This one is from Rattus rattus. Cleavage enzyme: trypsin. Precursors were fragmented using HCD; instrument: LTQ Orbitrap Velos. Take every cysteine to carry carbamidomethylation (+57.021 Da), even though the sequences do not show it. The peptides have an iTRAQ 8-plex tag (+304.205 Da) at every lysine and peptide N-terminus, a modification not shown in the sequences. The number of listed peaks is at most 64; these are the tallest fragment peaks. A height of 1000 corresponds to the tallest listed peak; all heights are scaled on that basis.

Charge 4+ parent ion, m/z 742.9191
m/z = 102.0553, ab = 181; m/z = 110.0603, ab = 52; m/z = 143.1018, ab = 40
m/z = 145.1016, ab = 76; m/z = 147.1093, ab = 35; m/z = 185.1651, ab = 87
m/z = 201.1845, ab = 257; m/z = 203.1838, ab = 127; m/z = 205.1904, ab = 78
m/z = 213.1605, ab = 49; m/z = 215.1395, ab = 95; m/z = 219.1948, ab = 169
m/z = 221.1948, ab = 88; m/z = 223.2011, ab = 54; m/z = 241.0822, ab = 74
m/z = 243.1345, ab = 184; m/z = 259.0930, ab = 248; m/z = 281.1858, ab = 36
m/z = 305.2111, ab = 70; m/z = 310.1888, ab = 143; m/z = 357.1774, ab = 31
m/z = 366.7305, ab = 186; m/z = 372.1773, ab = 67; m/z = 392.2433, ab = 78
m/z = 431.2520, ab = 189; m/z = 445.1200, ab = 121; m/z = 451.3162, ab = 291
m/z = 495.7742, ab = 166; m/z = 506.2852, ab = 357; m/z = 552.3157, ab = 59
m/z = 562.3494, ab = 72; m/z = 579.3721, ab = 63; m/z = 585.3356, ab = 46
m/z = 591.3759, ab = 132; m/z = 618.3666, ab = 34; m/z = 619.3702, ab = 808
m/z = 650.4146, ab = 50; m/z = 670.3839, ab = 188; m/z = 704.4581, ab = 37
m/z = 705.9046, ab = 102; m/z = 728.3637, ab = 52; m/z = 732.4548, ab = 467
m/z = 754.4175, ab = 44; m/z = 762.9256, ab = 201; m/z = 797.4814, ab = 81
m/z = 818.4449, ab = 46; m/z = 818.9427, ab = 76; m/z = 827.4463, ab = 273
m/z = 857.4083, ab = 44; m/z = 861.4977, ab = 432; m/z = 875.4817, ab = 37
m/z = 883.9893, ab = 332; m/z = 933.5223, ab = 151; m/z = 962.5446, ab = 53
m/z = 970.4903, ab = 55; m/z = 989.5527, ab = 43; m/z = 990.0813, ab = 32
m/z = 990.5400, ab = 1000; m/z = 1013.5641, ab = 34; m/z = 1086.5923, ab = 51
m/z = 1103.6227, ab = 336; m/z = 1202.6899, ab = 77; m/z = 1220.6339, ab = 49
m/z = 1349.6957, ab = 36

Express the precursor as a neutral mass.
2967.647 Da, from (m/z − 1.00728) × 4.

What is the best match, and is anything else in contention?
SNLLEELVLENAGLRTDFAQK
Conf.: 99%

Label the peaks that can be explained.
y1 (451.32), y2 (579.37), y3 (650.41), y4 (797.48), y6 (1013.56), y7 2+ (585.34), y9 2+ (670.38), y10 2+ (705.90), y11 2+ (762.93), y12 2+ (827.45), y13 2+ (883.99), y14 2+ (933.52), b1 (392.24), b2 (506.29), b3 (619.37), b4 (732.45), b5 (861.50), b6 (990.54), b7 (1103.62), b8 (1202.69), b17 2+ (1086.59), y2-NH3 (562.35), y11-NH3 2+ (754.42), y12-H2O 2+ (818.44), y13-NH3 2+ (875.48), a3 (591.38), a4 (704.46), a6 (962.54), int(LV-CO) (185.17), int(LV) (213.16), int(LE-CO) (215.14), int(EE-H2O) (241.08), int(LE) (243.13), int(EE) (259.09), int(LEN) (357.18), int(LEE) (372.18), immonium E (102.06), intact tag (305.21), y12-H2O 2+ 13C (818.94)

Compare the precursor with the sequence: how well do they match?
Computed m/z 742.9195, giving -0.6 ppm error.